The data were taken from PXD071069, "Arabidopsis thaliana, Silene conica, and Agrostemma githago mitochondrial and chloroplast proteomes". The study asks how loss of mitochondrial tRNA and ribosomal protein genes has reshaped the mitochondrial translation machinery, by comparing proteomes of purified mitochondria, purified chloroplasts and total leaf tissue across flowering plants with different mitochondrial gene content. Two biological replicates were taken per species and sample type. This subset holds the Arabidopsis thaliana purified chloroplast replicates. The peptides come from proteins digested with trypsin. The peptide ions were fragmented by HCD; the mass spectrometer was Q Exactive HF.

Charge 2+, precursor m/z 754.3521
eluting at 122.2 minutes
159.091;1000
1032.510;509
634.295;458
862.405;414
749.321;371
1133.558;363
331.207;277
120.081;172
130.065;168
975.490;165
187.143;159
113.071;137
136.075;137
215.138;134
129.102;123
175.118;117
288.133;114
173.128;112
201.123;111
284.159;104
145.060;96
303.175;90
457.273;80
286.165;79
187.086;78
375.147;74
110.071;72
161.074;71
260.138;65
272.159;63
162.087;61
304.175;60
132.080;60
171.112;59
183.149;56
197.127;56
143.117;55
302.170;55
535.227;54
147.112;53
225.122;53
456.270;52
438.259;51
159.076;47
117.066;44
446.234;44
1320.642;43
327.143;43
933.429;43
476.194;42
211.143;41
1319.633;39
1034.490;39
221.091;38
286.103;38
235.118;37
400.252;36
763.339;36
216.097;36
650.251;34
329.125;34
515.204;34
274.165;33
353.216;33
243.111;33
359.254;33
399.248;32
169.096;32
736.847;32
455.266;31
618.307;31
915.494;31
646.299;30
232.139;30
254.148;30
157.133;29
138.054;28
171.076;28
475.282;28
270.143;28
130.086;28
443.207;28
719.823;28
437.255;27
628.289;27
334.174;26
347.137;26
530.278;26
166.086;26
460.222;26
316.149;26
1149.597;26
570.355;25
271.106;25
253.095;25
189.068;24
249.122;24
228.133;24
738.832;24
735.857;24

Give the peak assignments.
mz,ion
331.207,y3 +GRV
446.234,y4 +D
634.295,y6 +GM
749.321,y7 +D
862.405,y8 +L
975.490,y9 +L
1032.510,y10 +G
1133.558,y11 +T
1319.633,y12 +W
189.068,b2 +GM
375.147,b3 +W
476.194,b4 +T
646.299,b6 +GL
515.204,b5-H2O
628.289,b6-H2O
161.074,a2
618.307,a6
143.117,internal-GL-CO
159.076,internal-TG
171.112,internal-GL
254.148,internal-TGL-H2O
260.138,internal-WT-CO
272.159,internal-TGL
288.133,internal-WT
159.091,imm. W
1320.642,y12+i

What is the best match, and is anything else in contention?
GMWTGLLDGMDGRV
Estimated probability: 0.99

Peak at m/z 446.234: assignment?
Identity of m/z 446.234: y4 - the last 4 residues (DGRV), charge 1+.

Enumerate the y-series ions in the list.
y3, y4, y6, y7, y8, y9, y10, y11 and y12.

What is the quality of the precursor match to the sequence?
The calculated m/z equals 754.3552; accordingly, the error equals -4.2 ppm.

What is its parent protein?
(thale cress) hypothetical protein (AT9943_LOCUS16979, A0A7G2F1J5, Arabidopsis thaliana), residues 496 to 509; it is shared, with other genes numbering 3.